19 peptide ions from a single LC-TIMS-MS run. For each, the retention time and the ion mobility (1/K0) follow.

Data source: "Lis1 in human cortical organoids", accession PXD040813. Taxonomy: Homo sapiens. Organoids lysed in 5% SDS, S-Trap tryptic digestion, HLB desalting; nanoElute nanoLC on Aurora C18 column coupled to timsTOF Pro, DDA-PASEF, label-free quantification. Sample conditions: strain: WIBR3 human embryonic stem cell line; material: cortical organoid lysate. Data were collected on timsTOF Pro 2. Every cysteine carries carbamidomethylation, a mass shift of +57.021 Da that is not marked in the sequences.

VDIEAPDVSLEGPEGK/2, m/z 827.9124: 53.9 min, 1/K0 1.002
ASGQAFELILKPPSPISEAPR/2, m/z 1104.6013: 65.2 min, 1/K0 1.248
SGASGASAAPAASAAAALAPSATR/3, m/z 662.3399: 43.4 min, 1/K0 0.965
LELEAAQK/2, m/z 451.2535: 17.6 min, 1/K0 0.764
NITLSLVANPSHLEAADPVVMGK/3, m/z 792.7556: 67.3 min, 1/K0 0.915
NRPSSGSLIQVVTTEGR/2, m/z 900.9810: 42.3 min, 1/K0 1.069
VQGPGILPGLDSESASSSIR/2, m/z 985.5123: 57.2 min, 1/K0 1.108
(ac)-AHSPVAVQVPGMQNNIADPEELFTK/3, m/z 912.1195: 77.3 min, 1/K0 0.968
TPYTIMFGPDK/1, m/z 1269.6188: 52.0 min, 1/K0 1.536
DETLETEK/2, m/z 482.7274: 9.8 min, 1/K0 0.784
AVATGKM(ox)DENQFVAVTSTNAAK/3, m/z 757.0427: 31.5 min, 1/K0 0.981
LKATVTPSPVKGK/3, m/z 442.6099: 10.5 min, 1/K0 0.755
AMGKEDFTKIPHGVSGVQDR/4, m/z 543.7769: 34.9 min, 1/K0 0.855
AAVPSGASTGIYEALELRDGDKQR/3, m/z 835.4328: 50.6 min, 1/K0 0.989
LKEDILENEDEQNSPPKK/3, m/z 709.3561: 23.3 min, 1/K0 0.904
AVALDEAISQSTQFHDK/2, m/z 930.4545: 45.9 min, 1/K0 1.133
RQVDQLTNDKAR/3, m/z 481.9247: 6.4 min, 1/K0 0.782
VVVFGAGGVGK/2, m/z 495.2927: 34.9 min, 1/K0 0.797
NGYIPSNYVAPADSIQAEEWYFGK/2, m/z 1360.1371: 74.9 min, 1/K0 1.307